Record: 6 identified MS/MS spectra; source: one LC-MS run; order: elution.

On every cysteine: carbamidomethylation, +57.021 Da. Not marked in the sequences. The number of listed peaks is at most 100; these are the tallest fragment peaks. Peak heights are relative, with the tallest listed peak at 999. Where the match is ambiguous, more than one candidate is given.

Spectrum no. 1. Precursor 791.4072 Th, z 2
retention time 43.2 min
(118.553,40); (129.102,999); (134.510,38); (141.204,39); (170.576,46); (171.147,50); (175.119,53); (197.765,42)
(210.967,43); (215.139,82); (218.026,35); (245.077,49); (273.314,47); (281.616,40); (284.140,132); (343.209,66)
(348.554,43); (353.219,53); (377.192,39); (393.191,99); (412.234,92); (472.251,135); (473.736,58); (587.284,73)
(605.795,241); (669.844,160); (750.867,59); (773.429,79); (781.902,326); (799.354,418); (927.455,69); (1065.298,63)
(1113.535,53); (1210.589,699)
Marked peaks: y1 +R 175.119; y3 +AP 343.209; y4 +E 472.251; y5 +D 587.284; y7 +PD 799.354; y8 +K 927.455; y9 +W 1113.535; y10 +P 1210.589; y10(2+) 605.795; y11(2+) +K 669.844; b3-H2O 353.219; a2 215.139; p-H2O(2+) 781.902; int DE 245.077; int PW 284.140; int KPW 412.234
Interpretation: ELKPWKPDDEAPR via the M+1 peak
Confidence in the match: 99%

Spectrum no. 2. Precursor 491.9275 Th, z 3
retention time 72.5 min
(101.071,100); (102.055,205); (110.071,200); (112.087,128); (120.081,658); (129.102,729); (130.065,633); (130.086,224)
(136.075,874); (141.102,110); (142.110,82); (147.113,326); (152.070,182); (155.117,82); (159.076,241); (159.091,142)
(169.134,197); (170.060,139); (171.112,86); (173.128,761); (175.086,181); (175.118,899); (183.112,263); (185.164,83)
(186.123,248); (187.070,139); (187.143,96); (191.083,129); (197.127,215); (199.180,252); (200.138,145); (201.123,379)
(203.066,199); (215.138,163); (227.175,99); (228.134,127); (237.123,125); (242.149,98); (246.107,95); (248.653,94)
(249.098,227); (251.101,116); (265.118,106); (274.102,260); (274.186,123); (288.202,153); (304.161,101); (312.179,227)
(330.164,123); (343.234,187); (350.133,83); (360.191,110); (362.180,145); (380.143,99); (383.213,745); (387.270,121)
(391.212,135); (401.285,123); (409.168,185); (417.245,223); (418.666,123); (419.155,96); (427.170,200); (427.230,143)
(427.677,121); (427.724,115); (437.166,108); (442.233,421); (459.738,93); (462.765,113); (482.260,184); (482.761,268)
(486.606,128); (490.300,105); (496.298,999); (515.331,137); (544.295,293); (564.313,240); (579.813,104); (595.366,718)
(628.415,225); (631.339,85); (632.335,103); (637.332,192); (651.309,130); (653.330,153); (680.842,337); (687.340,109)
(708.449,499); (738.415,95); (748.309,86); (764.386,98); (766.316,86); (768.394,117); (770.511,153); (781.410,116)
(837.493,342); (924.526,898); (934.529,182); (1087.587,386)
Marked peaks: y1 +R 175.118; y2 +H 312.179; y3 +A 383.213; y4 +L 496.298; y4(2+) 248.653; y5 +V 595.366; y6 +L 708.449; y7 +E 837.493; y8 +S 924.526; y8(2+) 462.765; y9 +Y 1087.587; y9(2+) 544.295; y10(2+) +A 579.813; y11(2+) +N[Deamidated] 637.332; y12(2+) +S 680.842; b2 +IS 201.123; b7 766.316; b2-H2O 183.112; b7-H2O 748.309; a2 173.128; int N[Deamidated]A-CO 159.076; int N[Deamidated]A 187.070; int SN[Deamidated] 203.066; int YS 251.101; int SN[Deamidated]A 274.102; int SEL 330.164; int N[Deamidated]AY 350.133; int YSE 380.143; int SN[Deamidated]AY 437.166; imm. E 102.055; imm. H 110.071; imm. R-NH3 112.087; imm. Y 136.075
Interpretation: ISN[Deamidated]AYSELVLAHR
Confidence in the match: 98%

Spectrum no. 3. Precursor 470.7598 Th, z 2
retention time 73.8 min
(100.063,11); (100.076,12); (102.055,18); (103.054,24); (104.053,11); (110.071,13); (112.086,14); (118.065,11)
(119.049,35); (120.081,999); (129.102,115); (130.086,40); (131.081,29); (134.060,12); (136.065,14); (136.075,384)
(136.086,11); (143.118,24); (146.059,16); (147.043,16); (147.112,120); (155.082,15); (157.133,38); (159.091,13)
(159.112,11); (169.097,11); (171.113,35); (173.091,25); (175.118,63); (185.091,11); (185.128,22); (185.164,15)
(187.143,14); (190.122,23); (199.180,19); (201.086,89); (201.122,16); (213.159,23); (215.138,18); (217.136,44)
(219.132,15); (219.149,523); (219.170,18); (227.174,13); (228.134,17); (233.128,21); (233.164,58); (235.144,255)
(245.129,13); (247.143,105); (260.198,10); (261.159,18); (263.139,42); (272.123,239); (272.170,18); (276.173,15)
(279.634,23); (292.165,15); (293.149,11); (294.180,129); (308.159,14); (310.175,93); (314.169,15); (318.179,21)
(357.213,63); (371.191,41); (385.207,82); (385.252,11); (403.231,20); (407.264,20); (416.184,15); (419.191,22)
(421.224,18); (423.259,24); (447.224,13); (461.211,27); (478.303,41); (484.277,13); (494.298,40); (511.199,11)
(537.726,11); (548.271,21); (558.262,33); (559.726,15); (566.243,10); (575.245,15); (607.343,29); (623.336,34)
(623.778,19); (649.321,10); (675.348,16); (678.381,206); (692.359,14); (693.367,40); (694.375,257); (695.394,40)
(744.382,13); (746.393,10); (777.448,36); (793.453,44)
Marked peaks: y1 +K 147.112; y2 +Y 310.175; y3 +I 423.259; y4 +A 494.298; y5 +E 623.336; y6 +A 694.375; y7 +V 793.453; b2 +FV 247.143; b3 +A 318.179; b4 +E 447.224; y1-H2O 129.102; y1-NH3 130.086; y2-H2O 292.165; y2-NH3 293.149; a2 219.149; int VA-CO 143.118; int AI-CO 157.133; int VA 171.113; int AE-CO 173.091; int AI 185.128; int AE 201.086; int AEA 272.123; int EAI 314.169; int VAEA 371.191; int AEAI 385.207; imm. E 102.055; imm. F 120.081; imm. Y 136.075
Interpretation: FVAEAIYK
Confidence in the match: 99%

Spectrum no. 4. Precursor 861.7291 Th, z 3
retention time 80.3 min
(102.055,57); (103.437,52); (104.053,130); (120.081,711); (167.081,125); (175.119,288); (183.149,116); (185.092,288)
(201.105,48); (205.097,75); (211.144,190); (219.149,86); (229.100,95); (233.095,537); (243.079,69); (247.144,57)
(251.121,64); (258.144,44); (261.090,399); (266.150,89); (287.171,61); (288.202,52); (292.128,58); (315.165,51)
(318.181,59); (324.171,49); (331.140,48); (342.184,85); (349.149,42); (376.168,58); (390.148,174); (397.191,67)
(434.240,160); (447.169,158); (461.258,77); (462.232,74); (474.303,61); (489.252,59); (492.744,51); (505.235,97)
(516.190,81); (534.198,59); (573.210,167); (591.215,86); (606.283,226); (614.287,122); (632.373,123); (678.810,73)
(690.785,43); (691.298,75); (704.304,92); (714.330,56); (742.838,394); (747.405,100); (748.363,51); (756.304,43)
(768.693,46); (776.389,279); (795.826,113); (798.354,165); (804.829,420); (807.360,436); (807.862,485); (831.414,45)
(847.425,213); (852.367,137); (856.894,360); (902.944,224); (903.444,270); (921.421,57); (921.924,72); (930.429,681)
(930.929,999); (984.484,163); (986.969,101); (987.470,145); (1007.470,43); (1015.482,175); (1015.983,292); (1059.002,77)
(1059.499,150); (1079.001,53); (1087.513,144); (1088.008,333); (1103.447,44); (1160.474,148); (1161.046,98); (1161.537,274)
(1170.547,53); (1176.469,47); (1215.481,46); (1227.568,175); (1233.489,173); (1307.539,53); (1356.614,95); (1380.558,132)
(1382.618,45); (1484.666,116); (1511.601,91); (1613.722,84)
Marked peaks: y1 +R 175.119; y4 +SQD 505.235; y5 +T 606.283; y7 +GI 776.389; y8 +A 847.425; y9 +H 984.484; y9(2+) 492.744; y11 +GE 1170.547; y12 +G 1227.568; y12(2+) 614.287; y13 +E 1356.614; y13(2+) 678.810; y14(2+) +A 714.330; y15 +G 1484.666; y15(2+) 742.838; y16 +E 1613.722; y16(2+) 807.360; y17(2+) +V 856.894; y18(2+) +F 930.429; y19(2+) +I 986.969; y20(2+) +G 1015.482; y21(2+) +S 1059.002; y22(2+) +G 1087.513; y23(2+) +F 1161.046; b2 +EM 261.090; y16-H2O(2+) 798.354; y18-H2O(2+) 921.421; y22-NH3(2+) 1079.001; b2-H2O 243.079; b3-H2O 390.148; b4-H2O 447.169; b5-H2O 534.198; b7-H2O 704.304; a1 102.055; a2 233.095; int FG 205.097; int FV-CO 219.149; int FV 247.144; int SGI 258.144; int FGS 292.128; int GSGI 315.165; int GIF 318.181; int FGSG 349.149; imm. M 104.053; imm. F 120.081; y16(2+) M+1 807.862; y18-H2O(2+) M+1 921.924; y18(2+) M+1 930.929; y19(2+) M+1 987.470; y20(2+) M+1 1015.983; y21(2+) M+1 1059.499; y22(2+) M+1 1088.008; y23(2+) M+1 1161.537
Interpretation: EMFGSGIFVEGAEGGEHAGITSQDR via the M+2 peak
Confidence in the match: 99%

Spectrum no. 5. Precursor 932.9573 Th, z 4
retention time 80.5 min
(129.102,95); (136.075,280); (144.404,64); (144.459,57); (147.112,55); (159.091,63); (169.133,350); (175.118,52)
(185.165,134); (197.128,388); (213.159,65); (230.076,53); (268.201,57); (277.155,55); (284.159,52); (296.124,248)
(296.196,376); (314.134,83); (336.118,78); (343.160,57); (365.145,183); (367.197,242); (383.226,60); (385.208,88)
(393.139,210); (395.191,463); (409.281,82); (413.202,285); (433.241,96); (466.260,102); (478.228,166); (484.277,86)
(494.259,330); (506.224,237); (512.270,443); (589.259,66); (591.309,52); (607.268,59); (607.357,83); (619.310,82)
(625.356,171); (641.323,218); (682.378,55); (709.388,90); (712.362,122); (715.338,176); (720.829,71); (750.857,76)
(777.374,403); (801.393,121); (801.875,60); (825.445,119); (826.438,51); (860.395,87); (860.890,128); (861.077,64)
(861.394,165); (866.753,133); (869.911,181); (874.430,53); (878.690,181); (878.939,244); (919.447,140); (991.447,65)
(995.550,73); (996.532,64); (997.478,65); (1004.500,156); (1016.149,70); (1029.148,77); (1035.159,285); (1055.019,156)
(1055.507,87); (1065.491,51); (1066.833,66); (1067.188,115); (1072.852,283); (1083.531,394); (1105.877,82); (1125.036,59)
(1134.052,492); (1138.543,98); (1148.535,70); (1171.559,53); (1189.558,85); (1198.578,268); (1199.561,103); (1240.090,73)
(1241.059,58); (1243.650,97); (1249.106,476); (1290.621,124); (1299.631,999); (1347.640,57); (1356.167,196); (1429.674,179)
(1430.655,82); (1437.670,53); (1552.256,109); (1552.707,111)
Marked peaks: y1 +K 147.112; y4 +TGQ 433.241; y6 +YI 709.388; y10 1138.543; y13 +PGH 1429.674; y13(2+) 715.338; y14(2+) +A 750.857; y16(2+) +HT 869.911; y17(2+) +V 919.447; y19(2+) +GL 1004.500; y20(2+) +T 1055.019; y21(2+) +G 1083.531; y22(2+) +T 1134.052; y23(2+) +E 1198.578; y24(2+) +T 1249.106; y25(2+) +T 1299.631; y25(3+) 866.753; y26(2+) +I 1356.167; y29(3+) +GDY 1016.149; y30(3+) +G 1035.159; y31(3+) +I 1072.852; y32(3+) +V 1105.877; y34(4+) +PV 878.690; b3 +ESP 314.134; b4 +V 413.202; b5 +V 512.270; b6 +I 625.356; b7 +G 682.378; y1-H2O 129.102; y16-NH3(2+) 861.394; y24-H2O(2+) 1240.090; y25-H2O(2+) 1290.621; b3-H2O 296.124; b4-H2O 395.191; b5-H2O 494.259; a4 385.208; a5 484.277; int PV-CO 169.133; int VI-CO 185.165; int PV 197.128; int VI 213.159; int GGD 230.076; int YI 277.155; int SPV 284.159; int PVV 296.196; int GDY 336.118; int IGGD 343.160; int SPVV 383.226; int GGDY 393.139; int PVVI 409.281; imm. Y 136.075; y34(4+) M+1 878.939
Interpretation: ESPVVIGGDYITTETGTGLVHTAPGHGQEDYITGQK via the M+1 peak
Confidence in the match: 99%

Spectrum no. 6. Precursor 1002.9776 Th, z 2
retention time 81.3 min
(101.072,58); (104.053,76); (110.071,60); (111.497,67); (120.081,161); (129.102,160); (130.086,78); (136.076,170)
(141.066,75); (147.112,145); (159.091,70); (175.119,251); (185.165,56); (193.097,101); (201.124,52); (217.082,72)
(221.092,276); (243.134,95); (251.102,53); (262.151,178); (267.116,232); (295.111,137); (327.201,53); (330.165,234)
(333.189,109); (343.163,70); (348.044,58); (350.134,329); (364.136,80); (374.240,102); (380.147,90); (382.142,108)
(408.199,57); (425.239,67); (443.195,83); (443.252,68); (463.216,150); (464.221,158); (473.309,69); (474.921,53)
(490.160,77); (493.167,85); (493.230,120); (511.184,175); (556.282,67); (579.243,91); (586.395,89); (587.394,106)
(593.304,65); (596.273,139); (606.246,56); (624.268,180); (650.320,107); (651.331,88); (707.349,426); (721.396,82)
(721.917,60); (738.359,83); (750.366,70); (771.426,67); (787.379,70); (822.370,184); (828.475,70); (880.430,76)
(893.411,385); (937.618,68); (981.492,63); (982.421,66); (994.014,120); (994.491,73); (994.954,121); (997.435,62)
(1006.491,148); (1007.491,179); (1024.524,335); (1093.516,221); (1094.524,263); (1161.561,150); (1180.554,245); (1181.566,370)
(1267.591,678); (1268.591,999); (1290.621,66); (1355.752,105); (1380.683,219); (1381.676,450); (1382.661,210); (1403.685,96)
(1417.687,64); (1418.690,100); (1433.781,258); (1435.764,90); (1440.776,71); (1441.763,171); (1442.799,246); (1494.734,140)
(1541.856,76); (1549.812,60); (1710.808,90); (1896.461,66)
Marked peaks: y1 +R 175.119; y2 +S 262.151; y3 +A 333.189; y5 +PY 593.304; y6 +G 650.320; y7 +G 707.349; y8 +D 822.370; y9 +A 893.411; y10 +I 1006.491; y11 +S 1093.516; y12 +S 1180.554; y13 +S 1267.591; y14 +I 1380.683; b2 +MY 295.111; b3 +S 382.142; b4 +E 511.184; b5 +L 624.268; b3-H2O 364.136; b4-H2O 493.167; a2 267.116; a5 596.273; int SEL 330.165; int YSE 380.147; int SELI 443.252; int YSEL 493.230; imm. M 104.053; imm. Y 136.076; y10 M+1 1007.491; y11 M+1 1094.524; y12 M+1 1181.566; y13 M+1 1268.591; y14 M+1 1381.676
Interpretation: MYSELISSSIADGGPYASR via the M+1 peak
Confidence in the match: 99%

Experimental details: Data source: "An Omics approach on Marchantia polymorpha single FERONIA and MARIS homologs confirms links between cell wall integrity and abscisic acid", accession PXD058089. The sample derives from Marchantia polymorpha. Sample conditions: run type: fraction series; material: thallus with rhizoids; pooled conditions: Tak-1, Tak-2, Mpfer-1, Mpmri-1; extract: strong cation exchange fractionation; fraction: SCX fraction 8. Digestion protease: trypsin. The peptide ions were fragmented by HCD; the mass spectrometer was Q Exactive Plus.